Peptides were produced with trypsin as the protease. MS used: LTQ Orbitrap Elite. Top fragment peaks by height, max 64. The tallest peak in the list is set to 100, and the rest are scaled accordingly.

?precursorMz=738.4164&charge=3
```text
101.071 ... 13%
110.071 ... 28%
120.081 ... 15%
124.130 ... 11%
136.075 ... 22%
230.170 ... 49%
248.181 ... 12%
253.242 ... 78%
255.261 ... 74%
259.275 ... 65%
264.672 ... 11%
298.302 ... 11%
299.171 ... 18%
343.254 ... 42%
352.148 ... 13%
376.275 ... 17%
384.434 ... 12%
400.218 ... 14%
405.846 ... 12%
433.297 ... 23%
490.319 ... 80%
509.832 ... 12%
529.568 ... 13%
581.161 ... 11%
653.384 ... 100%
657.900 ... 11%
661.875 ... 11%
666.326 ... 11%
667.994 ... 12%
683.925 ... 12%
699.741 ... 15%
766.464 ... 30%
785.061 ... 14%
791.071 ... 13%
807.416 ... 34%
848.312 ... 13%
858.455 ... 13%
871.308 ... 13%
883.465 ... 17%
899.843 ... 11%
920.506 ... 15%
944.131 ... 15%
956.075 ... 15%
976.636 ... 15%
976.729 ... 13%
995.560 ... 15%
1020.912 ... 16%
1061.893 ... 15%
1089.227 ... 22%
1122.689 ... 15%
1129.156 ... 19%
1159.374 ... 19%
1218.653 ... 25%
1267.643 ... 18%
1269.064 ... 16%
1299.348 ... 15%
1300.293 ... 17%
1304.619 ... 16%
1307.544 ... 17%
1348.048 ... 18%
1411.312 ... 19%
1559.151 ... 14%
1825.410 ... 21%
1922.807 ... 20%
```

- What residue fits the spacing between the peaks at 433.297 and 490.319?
  Spacing 57.022 -> glycine (G), residue mass 57.021.

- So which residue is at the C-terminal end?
  That is lysine (K).

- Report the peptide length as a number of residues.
  Residues: 16.

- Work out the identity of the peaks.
  376.28 y1 +K[+229.1629], 433.30 y2 +G, 490.32 y3 +G, 653.38 y4 +Y, 766.46 y5 +L, 995.56 y7 +QT, 343.25 b1 +[+229.1629]-L, 807.42 b5, 920.51 b6 +I, 1218.65 b9 +QGI, 299.17 IQG internal, 400.22 GIQT internal, 101.07 imm(Q), 110.07 imm(H), 136.08 imm(Y), 230.17 intact tag

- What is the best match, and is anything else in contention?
  [+229.1629]-LPHDDIQGIQTLYGGK[+229.1629] (prob. 0.99)

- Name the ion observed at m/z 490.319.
  The peak at m/z 490.319 is assigned to y3, which represents the last 3 residues (GGK), charge 1+.

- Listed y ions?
  y1, y2, y3, y4, y5 and y7.